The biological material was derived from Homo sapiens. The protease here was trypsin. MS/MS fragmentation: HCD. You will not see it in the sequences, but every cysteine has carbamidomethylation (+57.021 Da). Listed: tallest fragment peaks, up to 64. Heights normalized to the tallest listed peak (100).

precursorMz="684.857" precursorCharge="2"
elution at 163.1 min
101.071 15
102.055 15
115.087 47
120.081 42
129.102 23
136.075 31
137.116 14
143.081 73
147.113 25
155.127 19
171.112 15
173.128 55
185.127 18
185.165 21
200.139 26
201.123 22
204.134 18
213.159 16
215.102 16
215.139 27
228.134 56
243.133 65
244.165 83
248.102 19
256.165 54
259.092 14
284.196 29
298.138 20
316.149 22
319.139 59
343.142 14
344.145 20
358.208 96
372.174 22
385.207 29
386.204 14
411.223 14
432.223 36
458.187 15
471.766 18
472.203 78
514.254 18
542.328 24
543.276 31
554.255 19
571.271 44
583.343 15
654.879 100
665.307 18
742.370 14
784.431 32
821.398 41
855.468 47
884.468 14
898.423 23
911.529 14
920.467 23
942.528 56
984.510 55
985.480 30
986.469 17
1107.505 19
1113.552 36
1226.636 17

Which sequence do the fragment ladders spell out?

The precursor, m/z 684.857 with charge state 2+, has neutral mass 1367.699 Da.

y ions, from the C-terminus, starting at water plus a proton (19.018):
y1 147.113: +128.095 = K
y2 244.165: +97.052 = P
y3 358.208: +114.043 = N
y5 542.328: +184.120 = a mass that would fit A + L/I
y7 784.431: +242.103 = a mass that would fit N + Q
y8 855.468: +71.037 = A
y9 984.510: +129.042 = E
y10 1113.552: +129.042 = E
y11 1226.636: +113.084 = L/I
From the final y ion to the whole peptide (MH+): 142.07 = maybe A + A

b ladder, read from the N-terminal end, beginning with a proton (1.007):
b? 143.081: +142.074 = maybe A + A
b? 256.165: +113.084 = L/I
b? 385.207: +129.042 = E
b? 514.254: +129.047 = E
b? 898.423: +384.169 = unidentified residues

Given the precursor mass, the b ion at 898.423 and the y ion at 542.328 break bonds that are 71.04 apart: A
Given the precursor mass, the b ion at 898.423 and the y ion at 358.208 break bonds that are 113.08 apart: L/I

The steps fix [142.074 Da]LEEA[242.103 Da]ALNPK, where a mass stands for residues that they leave open. L = Leu or Ile.

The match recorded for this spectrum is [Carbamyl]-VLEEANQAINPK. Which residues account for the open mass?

142.074 Da is [Carbamyl]-V, whose residues add up to 142.074.
242.103 Da is NQ, whose residues add up to 242.102.
The whole peptide comes to 1367.704 Da, against 1367.699 measured.

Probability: 99%
Peak identities:
358.208 y3
244.165 y2
143.081 b1
984.510 y9
256.165 b2
115.087 a1
855.468 y8
1113.552 y10
784.431 y7
385.207 b3
147.113 y1
542.328 y5
898.423 b8
129.102 y1-H2O
372.174 LEE internal
514.254 b4
1226.636 y11
101.071 immonium Q
102.055 immonium E